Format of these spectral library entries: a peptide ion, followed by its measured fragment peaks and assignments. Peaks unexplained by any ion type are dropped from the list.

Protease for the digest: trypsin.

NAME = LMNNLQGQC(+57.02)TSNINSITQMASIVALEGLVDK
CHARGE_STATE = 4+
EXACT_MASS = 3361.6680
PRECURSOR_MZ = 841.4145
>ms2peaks
(217.138, 14) [a(2)]
(262.141, 39) [y(2)]
(342.177, 14) [internal NNL]
(361.204, 29) [y(3)]
(456.277, 16) [y(4)-H2O]
(473.226, 22) [b(4)]
(531.310, 100) [y(5)]
(558.311, 26) [a(5)]
(586.299, 28) [b(5)]
(660.366, 25) [y(6)]
(714.375, 25) [b(6)]
(771.373, 16) [b(7)]
(773.443, 38) [y(7)]
(844.456, 35) [y(16)++]
(844.487, 64) [y(8)]
(899.440, 35) [b(8)]
(943.555, 92) [y(9)]
(1056.639, 19) [y(10)]
(1143.662, 22) [y(11)]
(1214.685, 31) [y(12)]
(1344.566, 16) [b(12)-NH3]
END
ID confidence: 99%

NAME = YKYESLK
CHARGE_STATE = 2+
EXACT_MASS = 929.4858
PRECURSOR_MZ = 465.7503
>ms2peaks
(84.045, 1) [Imm-E-H2O]
(84.081, 28) [Imm-K-NH3]
(86.096, 49) [Imm-L/I]
(101.107, 1) [Imm-K]
(129.102, 100) [y(1)-H2O]
(130.086, 11) [y(1)-NH3]
(136.076, 47) [Imm-Y]
(147.113, 16) [y(1)]
(260.198, 4) [y(2)]
(275.138, 4) [b(2)-NH3]
(292.165, 5) [b(2)]
(293.112, 5) [internal YE]
(347.229, 10) [y(3)]
(375.706, 5) [y(6)-NH3++]
(380.146, 7) [internal YES]
(384.218, 9) [y(6)++]
(457.238, 2) [parent-NH3++]
(458.259, 1) [y(4)-H2O]
(476.273, 4) [y(4)]
(621.324, 3) [y(5)-H2O]
(639.334, 39) [y(5)]
(767.429, 8) [y(6)]
END
ID confidence: 99%

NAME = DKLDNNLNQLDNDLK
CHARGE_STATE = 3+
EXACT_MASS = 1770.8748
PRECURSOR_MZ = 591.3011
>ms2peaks
(84.079, 52) [Imm-K-NH3]
(86.094, 100) [Imm-L/I]
(87.054, 38) [Imm-N]
(226.116, 41) [b(2)-H2O]
(242.185, 15) [y(2)-H2O]
(244.127, 33) [b(2)]
(260.197, 81) [y(2)]
(339.203, 32) [b(3)-H2O]
(345.106, 82) [internal DND]
(357.211, 37) [b(3)]
(375.226, 29) [y(3)]
(454.237, 25) [b(4)-H2O]
(457.203, 21) [internal LDNN]
(458.188, 43) [internal LDND]
(472.238, 36) [b(4)]
(489.269, 26) [y(4)]
(569.260, 41) [b(5)-NH3]
(586.273, 34) [b(5)]
(604.296, 79) [y(5)]
(682.324, 19) [b(6)-H2O]
(683.289, 21) [b(6)-NH3]
(700.341, 55) [y(6)-NH3]
(717.381, 54) [y(6)]
(828.400, 15) [y(7)-NH3]
(959.477, 18) [y(8)]
END
ID confidence: 99%

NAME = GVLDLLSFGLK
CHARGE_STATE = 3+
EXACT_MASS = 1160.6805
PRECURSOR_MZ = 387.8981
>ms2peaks
(120.082, 3) [Imm-F]
(129.104, 16) [a(2)]
(147.113, 4) [y(1)]
(201.123, 6) [internal LS]
(207.113, 7) [internal SF-CO]
(235.107, 3) [internal SF]
(270.182, 6) [b(3)]
(292.131, 8) [internal SFG]
(317.217, 19) [y(3)]
(342.201, 7) [internal LDL]
(357.211, 4) [a(4)]
(367.202, 2) [b(4)-H2O]
(385.206, 22) [b(4)]
(455.284, 2) [internal LDLL]
(464.290, 19) [y(4)]
(480.279, 3) [b(5)-H2O]
(498.288, 36) [b(5)]
(533.300, 3) [y(5)-H2O]
(551.318, 100) [y(5)]
(583.380, 2) [a(6)]
(611.382, 3) [b(6)]
(646.390, 4) [y(6)-H2O]
(664.395, 11) [y(6)]
(680.401, 2) [b(7)-H2O]
(698.399, 2) [b(7)]
(759.469, 5) [y(7)-H2O]
(777.490, 11) [y(7)]
(874.510, 4) [y(8)-H2O]
(987.589, 7) [y(9)-H2O]
(1005.604, 8) [y(9)]
END
ID confidence: 99%